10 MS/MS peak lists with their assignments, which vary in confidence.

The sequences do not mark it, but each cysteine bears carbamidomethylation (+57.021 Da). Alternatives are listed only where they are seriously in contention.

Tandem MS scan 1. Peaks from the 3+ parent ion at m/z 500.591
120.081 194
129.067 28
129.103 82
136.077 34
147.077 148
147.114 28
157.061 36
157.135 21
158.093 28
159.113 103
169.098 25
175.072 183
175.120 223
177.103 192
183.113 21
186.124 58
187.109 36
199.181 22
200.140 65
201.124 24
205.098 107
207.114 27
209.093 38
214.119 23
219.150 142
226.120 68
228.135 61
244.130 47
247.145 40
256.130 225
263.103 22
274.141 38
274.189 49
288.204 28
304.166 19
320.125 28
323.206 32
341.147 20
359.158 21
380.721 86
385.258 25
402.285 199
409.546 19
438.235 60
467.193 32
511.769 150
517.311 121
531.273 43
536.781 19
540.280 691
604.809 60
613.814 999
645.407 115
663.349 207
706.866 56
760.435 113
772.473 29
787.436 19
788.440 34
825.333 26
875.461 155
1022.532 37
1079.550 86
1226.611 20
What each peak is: {"y1 +R": 175.120, "y2 +V": 274.189, "y3 +K": 402.285, "y4 +D": 517.311, "y5 +K": 645.407, "y5^2+": 323.206, "y6 +D": 760.435, "y6^2+": 380.721, "y7 +D": 875.461, "y7^2+": 438.235, "y8 +F": 1022.532, "y8^2+": 511.769, "y9 +G": 1079.550, "y9^2+": 540.280, "y10 +F": 1226.611, "y10^2+": 613.814, "y10^3+": 409.546, "y11^2+ +V": 663.349, "y12^2+ +S": 706.866, "b2 +SS": 175.072, "b3 +V": 274.141, "y1-NH3": 158.093, "y3-NH3": 385.258, "y9-H2O^2+": 531.273, "y10-H2O^2+": 604.809, "b2-H2O": 157.061, "b3-H2O": 256.130, "a2": 147.077, "SV-CO internal": 159.113, "SV-H2O internal": 169.098, "FG-CO internal": 177.103, "SV internal": 187.109, "FG internal": 205.098, "VF-CO internal": 219.150, "DK internal": 244.130, "VF internal": 247.145, "FD internal": 263.103, "VFG internal": 304.166, "GFD internal": 320.125, "DDK internal": 359.158, "FGFD internal": 467.193, "imm(F)": 120.081}
What it could be:
* SSVFGFDDKDKVR [secure, 99%]
From protein: Major vault protein (MGAL_10B062589, A0A8B6C847)

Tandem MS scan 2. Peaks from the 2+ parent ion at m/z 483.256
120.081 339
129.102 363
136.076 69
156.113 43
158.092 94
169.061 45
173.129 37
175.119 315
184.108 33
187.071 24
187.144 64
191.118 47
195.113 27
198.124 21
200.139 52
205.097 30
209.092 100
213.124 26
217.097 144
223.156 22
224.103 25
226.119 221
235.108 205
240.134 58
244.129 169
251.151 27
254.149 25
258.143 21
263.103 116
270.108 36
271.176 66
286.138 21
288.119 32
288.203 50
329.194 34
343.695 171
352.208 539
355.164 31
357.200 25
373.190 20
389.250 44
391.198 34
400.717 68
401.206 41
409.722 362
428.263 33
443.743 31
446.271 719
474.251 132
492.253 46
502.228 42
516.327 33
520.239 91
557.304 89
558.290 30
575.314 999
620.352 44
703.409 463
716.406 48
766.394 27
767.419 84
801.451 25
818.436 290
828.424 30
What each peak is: {"y1 +R": 175.119, "y2 +L": 288.203, "y3 +T": 389.250, "y4 +G": 446.271, "y5 +E": 575.314, "y6 +K": 703.409, "y6^2+": 352.208, "y7 +D": 818.436, "y7^2+": 409.722, "b2 +FD": 263.103, "b3 +K": 391.198, "b4 +E": 520.239, "y1-NH3": 158.092, "y2-NH3": 271.176, "y4-H2O": 428.263, "y5-H2O": 557.304, "y5-NH3": 558.290, "y6-NH3^2+": 343.695, "y7-H2O^2+": 400.717, "y7-NH3^2+": 401.206, "b3-H2O": 373.190, "b4-H2O": 502.228, "a2": 235.108, "precursor-H2O^2+": 474.251, "EG-H2O internal": 169.061, "EG internal": 187.071, "KE-H2O internal": 240.134, "DK internal": 244.129, "KE internal": 258.143, "EGT-H2O internal": 270.108, "EGT internal": 288.119, "imm(F)": 120.081}
What it could be:
* FDKEGTLR [secure, 99%]
From protein: phosphoenolpyruvate carboxykinase (GTP) (MGAL_10B018446, A0A8B6CG53)

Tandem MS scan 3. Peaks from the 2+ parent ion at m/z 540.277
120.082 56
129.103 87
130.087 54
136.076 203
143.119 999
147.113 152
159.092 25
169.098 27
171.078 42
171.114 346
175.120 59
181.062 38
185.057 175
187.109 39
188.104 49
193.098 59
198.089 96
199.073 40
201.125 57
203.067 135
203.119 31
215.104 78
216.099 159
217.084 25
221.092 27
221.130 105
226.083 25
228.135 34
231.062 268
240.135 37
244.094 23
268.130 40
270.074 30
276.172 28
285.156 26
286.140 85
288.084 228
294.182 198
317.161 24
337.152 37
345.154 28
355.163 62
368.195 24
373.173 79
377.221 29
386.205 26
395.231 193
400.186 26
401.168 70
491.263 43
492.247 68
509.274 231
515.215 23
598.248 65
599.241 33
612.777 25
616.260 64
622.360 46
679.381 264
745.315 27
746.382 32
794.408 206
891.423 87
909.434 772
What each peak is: {"y1 +K": 147.113, "y2 +F": 294.182, "y3 +T": 395.231, "y4 +N": 509.274, "y5 +I": 622.360, "y6 +G": 679.381, "y7 +D": 794.408, "y8 +D": 909.434, "b2 +AV": 171.114, "b3 +D": 286.140, "b4 +D": 401.168, "y1-H2O": 129.103, "y1-NH3": 130.087, "y2-H2O": 276.172, "y3-H2O": 377.221, "y4-H2O": 491.263, "y4-NH3": 492.247, "y8-H2O": 891.423, "b3-H2O": 268.130, "a2": 143.119, "a4": 373.173, "VD-CO internal": 187.109, "NT-CO internal": 188.104, "NT-H2O internal": 198.089, "DD-CO internal": 203.067, "VD internal": 215.104, "NT internal": 216.099, "IN internal": 228.135, "DD internal": 231.062, "GIN internal": 285.156, "DDG internal": 288.084, "GINT internal": 386.205, "DGIN internal": 400.186, "imm(F)": 120.082}
What it could be:
* AVDDGINTFK [secure, 99%]
From protein: T-complex protein 1 subunit theta (MGAL_10B079740, A0A8B6CDY5)

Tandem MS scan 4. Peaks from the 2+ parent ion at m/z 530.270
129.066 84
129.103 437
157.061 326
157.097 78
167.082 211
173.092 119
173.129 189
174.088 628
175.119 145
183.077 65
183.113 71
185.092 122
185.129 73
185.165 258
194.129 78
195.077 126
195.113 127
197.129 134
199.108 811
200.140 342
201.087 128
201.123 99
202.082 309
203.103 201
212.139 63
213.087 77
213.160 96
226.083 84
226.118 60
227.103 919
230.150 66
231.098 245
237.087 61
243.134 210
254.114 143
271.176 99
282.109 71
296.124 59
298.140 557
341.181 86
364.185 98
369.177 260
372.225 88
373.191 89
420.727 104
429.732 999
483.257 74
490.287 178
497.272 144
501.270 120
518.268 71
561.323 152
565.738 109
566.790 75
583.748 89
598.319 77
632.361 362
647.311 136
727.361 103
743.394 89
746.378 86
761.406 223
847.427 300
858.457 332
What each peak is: {"y4": 490.287, "y5 +A": 561.323, "y6 +A": 632.361, "y7 +E": 761.406, "y8 +P": 858.457, "y8^2+": 429.732, "b2 +NS": 202.082, "y2-H2O": 243.134, "y7-H2O": 743.394, "y8-H2O^2+": 420.727, "b3-NH3": 282.109, "a2": 174.088, "AAK internal": 271.176, "PEA internal": 298.140, "PEAA internal": 369.177, "AAKT internal": 372.225, "PEAAK internal": 497.272, "PEAAKT internal": 598.319}
What it could be:
* NSPEAAKTEL [probable, 95%]
From protein: Protein disulfide isomerase family A, member 5 (MGAL_10B034982, A0A8B6H751)

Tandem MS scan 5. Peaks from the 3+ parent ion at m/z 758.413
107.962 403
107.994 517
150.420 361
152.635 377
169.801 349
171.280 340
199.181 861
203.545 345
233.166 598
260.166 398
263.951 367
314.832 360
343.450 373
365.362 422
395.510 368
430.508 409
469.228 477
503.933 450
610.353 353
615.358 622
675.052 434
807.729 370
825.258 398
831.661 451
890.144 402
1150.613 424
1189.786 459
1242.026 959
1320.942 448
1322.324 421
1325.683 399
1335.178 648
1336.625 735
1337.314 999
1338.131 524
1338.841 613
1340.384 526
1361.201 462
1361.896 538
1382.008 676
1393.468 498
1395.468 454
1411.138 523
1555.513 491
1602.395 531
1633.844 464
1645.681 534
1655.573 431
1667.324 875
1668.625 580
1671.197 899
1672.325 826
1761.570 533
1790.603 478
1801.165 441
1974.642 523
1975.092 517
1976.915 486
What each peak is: no assignments
What it could be: no confident match

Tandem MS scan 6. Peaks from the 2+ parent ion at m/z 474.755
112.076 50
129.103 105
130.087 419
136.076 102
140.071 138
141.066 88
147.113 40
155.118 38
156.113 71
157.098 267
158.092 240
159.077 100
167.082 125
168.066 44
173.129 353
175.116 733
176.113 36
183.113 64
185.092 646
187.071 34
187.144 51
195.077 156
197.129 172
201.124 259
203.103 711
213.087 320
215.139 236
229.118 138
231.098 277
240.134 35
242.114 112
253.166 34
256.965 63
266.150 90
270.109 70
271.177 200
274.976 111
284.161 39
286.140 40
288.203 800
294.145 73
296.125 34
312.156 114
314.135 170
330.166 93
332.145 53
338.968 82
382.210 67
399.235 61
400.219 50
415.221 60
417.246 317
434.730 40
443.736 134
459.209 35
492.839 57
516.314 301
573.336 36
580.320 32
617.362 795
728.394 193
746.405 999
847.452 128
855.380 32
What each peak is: {"y2 +IR": 288.203, "y3 +E": 417.246, "y5 +LS": 617.362, "y6 +E": 746.405, "y7 +T": 847.452, "b2 +TT": 203.103, "b3 +E": 332.145, "y1-NH3": 158.092, "y2-NH3": 271.177, "y3-H2O": 399.235, "y3-NH3": 400.219, "y6-H2O": 728.394, "y7-H2O^2+": 415.221, "b2-H2O": 185.092, "b3-H2O": 314.135, "LS-CO internal": 173.129, "LS-H2O internal": 183.113, "LS internal": 201.124, "TE-H2O internal": 213.087, "TE internal": 231.098, "ELS-H2O internal": 312.156, "ELS internal": 330.166, "ELSE internal": 459.209}
What it could be:
* TTELSEIR [uncertain, 55%]
* TTELESIR [outside chance, 20%]
* anything else [outside chance, 25%]
The order of two neighbouring residues is in doubt.

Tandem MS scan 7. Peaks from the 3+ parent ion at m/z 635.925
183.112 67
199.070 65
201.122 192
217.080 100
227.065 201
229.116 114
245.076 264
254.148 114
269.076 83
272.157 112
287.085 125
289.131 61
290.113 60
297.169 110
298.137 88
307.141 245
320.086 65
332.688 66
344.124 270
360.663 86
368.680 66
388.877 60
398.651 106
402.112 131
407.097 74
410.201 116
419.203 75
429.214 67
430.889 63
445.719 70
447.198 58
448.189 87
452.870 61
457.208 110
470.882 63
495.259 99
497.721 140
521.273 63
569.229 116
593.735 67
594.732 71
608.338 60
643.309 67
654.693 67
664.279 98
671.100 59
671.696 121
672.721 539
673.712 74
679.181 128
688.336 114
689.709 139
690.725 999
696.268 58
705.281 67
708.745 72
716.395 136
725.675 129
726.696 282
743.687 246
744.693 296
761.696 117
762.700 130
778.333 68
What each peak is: no assignments
What it could be: unknown

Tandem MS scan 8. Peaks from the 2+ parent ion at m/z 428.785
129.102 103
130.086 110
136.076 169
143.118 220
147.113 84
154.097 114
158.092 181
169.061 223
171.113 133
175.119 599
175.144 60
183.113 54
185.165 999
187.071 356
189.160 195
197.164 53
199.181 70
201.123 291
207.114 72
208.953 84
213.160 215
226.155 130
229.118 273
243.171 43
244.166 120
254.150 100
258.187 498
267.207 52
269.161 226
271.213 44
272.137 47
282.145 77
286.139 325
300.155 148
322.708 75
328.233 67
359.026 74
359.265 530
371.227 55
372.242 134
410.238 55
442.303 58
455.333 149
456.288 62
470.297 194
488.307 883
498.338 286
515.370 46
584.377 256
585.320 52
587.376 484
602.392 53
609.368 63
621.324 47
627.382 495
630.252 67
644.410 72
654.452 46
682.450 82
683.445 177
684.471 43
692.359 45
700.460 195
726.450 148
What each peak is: no assignments
What it could be: unknown

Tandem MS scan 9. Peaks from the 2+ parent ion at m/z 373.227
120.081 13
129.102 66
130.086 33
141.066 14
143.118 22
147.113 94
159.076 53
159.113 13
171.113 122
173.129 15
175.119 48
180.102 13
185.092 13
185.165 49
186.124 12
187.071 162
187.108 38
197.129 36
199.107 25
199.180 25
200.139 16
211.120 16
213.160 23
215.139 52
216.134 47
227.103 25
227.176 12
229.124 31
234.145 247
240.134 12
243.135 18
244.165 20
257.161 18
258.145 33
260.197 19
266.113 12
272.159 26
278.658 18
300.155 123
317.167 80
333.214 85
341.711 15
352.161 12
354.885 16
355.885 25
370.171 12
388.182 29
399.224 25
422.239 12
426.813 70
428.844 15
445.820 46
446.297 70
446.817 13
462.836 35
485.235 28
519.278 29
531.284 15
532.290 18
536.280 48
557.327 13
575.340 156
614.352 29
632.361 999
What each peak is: {"y1 +K": 147.113, "y3 +SV": 333.214, "y4 +I": 446.297, "y5 +E": 575.340, "y6 +G": 632.361, "b2 +LG": 171.113, "b3 +E": 300.155, "y1-H2O": 129.102, "y1-NH3": 130.086, "y4-NH3^2+": 215.139, "y5-H2O": 557.327, "y6-H2O": 614.352, "a2": 143.118, "a3": 272.159, "GE-CO internal": 159.076, "SV-CO internal": 159.113, "GE internal": 187.071, "SV internal": 187.108, "EI internal": 243.135}
What it could be:
* LGEISVK [outside chance, 35%]
* IGEISVK [outside chance, 35%]
* LGLEVSK [outside chance, 10%]
* anything else [outside chance, 20%]

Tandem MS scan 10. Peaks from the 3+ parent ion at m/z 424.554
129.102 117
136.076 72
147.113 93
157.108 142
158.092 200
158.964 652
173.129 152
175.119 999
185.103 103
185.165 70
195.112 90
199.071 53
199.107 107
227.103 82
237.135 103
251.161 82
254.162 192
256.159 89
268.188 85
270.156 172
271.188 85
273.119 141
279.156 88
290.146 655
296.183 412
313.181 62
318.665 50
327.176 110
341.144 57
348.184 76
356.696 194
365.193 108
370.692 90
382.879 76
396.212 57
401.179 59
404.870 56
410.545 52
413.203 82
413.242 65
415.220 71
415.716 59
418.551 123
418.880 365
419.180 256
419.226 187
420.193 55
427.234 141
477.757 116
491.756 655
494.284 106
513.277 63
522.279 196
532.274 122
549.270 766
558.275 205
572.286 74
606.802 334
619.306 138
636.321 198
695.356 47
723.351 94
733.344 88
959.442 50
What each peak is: no assignments
What it could be: unassigned

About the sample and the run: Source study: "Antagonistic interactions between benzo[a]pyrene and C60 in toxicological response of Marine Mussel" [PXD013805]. The sample was sourced from Mytilus galloprovincialis. Recorded for this sample: material: digestive gland. Peptides were produced with trypsin as the protease. Spectra from LTQ Orbitrap Velos.